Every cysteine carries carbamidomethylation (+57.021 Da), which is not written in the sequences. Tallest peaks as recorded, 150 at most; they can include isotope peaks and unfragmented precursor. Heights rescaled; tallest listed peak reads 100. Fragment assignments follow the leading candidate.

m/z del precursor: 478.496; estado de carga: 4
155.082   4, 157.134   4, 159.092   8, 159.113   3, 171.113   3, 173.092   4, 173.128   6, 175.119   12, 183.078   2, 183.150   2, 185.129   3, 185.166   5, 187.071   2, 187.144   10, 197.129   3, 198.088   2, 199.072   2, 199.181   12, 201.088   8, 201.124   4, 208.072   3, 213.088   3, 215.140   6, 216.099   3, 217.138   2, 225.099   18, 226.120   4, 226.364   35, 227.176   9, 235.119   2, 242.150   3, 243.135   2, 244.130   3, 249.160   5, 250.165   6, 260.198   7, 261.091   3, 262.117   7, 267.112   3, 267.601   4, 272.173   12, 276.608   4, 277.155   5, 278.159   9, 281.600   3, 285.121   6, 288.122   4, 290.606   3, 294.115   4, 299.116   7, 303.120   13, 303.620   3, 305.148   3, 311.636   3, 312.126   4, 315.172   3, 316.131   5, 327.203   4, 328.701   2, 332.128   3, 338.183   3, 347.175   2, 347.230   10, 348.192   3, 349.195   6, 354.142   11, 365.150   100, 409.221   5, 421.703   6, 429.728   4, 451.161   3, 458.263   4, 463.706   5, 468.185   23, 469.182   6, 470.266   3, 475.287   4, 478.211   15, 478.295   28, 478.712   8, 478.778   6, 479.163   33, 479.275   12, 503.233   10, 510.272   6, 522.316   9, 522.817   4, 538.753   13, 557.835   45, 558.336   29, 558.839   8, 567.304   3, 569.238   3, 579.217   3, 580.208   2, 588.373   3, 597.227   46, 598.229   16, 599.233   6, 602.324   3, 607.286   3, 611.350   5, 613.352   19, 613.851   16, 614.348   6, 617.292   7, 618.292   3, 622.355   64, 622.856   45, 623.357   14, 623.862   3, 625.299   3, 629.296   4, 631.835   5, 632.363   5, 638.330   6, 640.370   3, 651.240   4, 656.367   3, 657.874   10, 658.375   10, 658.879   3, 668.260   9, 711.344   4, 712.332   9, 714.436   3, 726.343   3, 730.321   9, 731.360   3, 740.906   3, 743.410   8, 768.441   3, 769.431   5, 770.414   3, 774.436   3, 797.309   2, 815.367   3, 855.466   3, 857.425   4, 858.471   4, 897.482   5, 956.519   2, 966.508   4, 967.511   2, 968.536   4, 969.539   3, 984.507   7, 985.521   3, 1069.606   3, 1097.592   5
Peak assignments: 260.198 is y2, 347.230 is y3, 475.287 is y4, 588.373 is y5, 774.436 is y7, 522.316 is y9^2, 557.835 is y10^2, 622.355 is y11^2, 657.874 is y12^2, 225.099 is b2, 354.142 is b3, 468.185 is b4, 597.227 is b5, 299.116 is b5^2, 668.260 is b6, 797.309 is b7, 458.263 is y4-NH3, 613.352 is y11-H2O^2, 770.414 is y14-H2O^2, 451.161 is b4-NH3, 579.217 is b5-H2O, 290.606 is b5-NH3^2, 651.240 is b6-NH3, 522.817 is y9^2 13C, 558.336 is y10^2 13C, 558.839 is y10^2 13C2, 598.229 is b5 13C, 599.233 is b5 13C2, 613.851 is y11-H2O^2 13C, 614.348 is y11-H2O^2 13C2, 622.856 is y11^2 13C, 623.357 is y11^2 13C2, 623.862 is y11^2 13C3, 658.375 is y12^2 13C, 658.879 is y12^2 13C2
Call: SHENEAEALRGEIQSLK
Confidence: almost certain
Mods: none
Formula: C79H131N25O30
Calculated mass: 1909.9494 Da
Intensity explained: 39%
Bonds covered: 12 of 16
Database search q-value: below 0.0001
Residues whose order the peaks leave open: S1-H2, L9-R10, G11-E12, L16-K17
Another precursor seems to contribute: HEMPPHIYAITDTAYR [z=4] - 175.119 is y1, 267.112 is b2, 338.183 is y2, 409.221 is y3, 510.272 is y4, 625.299 is y5, 726.343 is y6

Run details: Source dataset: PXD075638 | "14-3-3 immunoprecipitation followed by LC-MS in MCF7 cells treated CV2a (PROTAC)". The sample under study is from Homo sapiens. The sample: strain: MCF7; material: cells; extract: pan-14-3-3 immunoprecipitation. Proteolysis was carried out with trypsin. Instrument and fragmentation method: Orbitrap Exploris 480, HCD.